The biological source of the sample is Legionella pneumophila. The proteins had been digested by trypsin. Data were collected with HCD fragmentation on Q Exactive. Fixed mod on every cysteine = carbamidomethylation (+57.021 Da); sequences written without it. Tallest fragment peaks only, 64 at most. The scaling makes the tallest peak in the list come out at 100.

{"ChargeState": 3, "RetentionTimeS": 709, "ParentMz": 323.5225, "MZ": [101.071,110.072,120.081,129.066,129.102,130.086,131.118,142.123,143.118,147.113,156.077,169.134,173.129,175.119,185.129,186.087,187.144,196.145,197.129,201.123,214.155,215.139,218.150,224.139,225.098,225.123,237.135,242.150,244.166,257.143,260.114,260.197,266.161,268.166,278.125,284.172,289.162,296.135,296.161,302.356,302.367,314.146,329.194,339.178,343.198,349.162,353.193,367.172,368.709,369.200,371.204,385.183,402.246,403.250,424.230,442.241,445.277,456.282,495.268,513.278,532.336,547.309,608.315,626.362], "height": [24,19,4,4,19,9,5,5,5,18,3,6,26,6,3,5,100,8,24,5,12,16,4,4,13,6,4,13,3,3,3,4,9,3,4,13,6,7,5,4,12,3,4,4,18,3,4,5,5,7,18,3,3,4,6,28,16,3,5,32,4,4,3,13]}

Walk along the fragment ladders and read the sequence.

With a charge of 3+, the precursor at m/z 323.5225 amounts to 967.546 Da as a neutral molecule.

y ladder, starting at 19.018 for water plus a proton, read from the C-terminus:
y1 147.113: +128.095 = K
y2 284.172: +137.059 = H
y3 371.204: +87.032 = S
y4 442.241: +71.037 = A
y5 513.278: +71.037 = A
y6 626.362: +113.084 = L/I
The whole peptide (MH+) lies 342.19 above the last y ion, matching a gap consistent with R + W

b series, read from the N-terminus, starting from a proton (1.007):
b2 215.139: +214.132 = a gap consistent with L/I + T
b3 343.198: +128.059 = Q
b4 456.282: +113.084 = L/I

Together the steps give <gap 214.132>QLAASHK, with each open stretch written as its mass. L stands for leucine or isoleucine, which have the same mass.

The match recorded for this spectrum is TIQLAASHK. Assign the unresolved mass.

TI accounts for the 214.132 gap (calc. 214.132).
Total: 967.545 Da calculated, 967.546 Da from the precursor.

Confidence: 0.99
Fragment annotation:
101.071  Imm-Q
110.072  Imm-H
129.102  y1-18
130.086  y1-17
147.113  y1
185.129  int LA
187.144  a2
197.129  b2-18
214.155  int IQ-28
215.139  b2
225.098  int SH
242.150  int IQ
257.143  y5^2+
266.161  y2-18
278.125  int ASH-18
284.172  y2
296.135  int ASH
343.198  b3
353.193  y3-18
367.172  int AASH
368.709  y7-18^2+
369.200  y7-17^2+
371.204  y3
424.230  y4-18
442.241  y4
456.282  b4
495.268  y5-18
513.278  y5
626.362  y6